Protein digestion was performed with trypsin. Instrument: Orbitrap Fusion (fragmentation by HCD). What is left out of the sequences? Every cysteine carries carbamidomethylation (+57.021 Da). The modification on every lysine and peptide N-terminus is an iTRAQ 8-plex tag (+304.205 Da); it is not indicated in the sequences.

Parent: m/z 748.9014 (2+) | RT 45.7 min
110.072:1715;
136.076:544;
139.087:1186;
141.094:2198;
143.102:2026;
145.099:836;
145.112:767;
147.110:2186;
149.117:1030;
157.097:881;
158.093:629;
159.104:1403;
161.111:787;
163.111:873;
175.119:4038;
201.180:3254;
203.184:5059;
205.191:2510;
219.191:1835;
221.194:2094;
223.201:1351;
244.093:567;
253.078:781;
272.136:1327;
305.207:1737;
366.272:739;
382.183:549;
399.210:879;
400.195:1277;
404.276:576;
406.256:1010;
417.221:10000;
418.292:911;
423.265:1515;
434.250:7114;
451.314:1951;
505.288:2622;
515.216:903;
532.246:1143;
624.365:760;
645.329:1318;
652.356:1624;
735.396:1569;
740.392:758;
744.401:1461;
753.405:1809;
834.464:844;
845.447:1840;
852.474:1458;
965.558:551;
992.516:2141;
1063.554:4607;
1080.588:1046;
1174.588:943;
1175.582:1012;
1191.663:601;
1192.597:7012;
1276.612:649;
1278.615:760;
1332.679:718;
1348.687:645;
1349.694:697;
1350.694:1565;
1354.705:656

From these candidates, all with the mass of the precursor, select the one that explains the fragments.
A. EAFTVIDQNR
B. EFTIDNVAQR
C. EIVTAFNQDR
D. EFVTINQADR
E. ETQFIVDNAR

Which one? A, EAFTVIDQNR.

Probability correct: 99%
Explained peaks: [(158.093, "y1-NH3"), (175.119, "y1"), (244.093, "DQ internal"), (272.136, "y2-NH3"), (399.210, "y3-H2O"), (400.195, "y3-NH3"), (406.256, "a1"), (417.221, "y3"), (434.250, "b1"), (505.288, "b2"), (515.216, "y4-NH3"), (532.246, "y4"), (624.365, "a3"), (645.329, "y5"), (652.356, "b3"), (735.396, "b4-H2O"), (740.392, "prec-NH3^2+"), (744.401, "y6"), (753.405, "b4"), (834.464, "b5-H2O"), (845.447, "y7"), (852.474, "b5"), (965.558, "b6"), (992.516, "y8"), (1063.554, "y9"), (1080.588, "b7")]